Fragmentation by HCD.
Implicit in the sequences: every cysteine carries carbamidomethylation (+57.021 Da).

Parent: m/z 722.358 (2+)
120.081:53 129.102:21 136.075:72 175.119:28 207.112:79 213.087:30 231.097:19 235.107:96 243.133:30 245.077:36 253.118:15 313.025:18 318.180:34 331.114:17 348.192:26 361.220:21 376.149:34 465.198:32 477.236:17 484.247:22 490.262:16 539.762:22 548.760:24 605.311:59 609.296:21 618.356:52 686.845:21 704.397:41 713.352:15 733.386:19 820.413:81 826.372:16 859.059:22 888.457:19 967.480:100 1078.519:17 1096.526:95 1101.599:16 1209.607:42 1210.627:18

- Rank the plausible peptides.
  {"AYIEFSDKESVR": "99%"}

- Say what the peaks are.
  y1 (175.119), y3 (361.220), y4 (490.262), y5 (618.356), y6 (733.386), y7 (820.413), y8 (967.480), y8++ (484.247), y9 (1096.526), y9++ (548.760), y10 (1209.607), y10++ (605.311), y11++ (686.845), b2 (235.107), b3 (348.192), b4 (477.236), b7 (826.372), y9-H2O (1078.519), y9-H2O++ (539.762), a2 (207.112), precursor-H2O++ (713.352), internal IE (243.133), imm F (120.081), imm Y (136.075)

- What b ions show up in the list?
  b2, b3, b4 and b7.

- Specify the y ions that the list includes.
  y1, y3, y4, y5, y6, y7, y8, y9, y10 and y11.

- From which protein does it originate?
  Polyadenylate-binding protein 2 (PABPN1, Q86U42), residues 216 to 227.

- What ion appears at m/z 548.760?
  m/z 548.760 is due to y9++, that is, the last 9 residues (EFSDKESVR), charge 2+.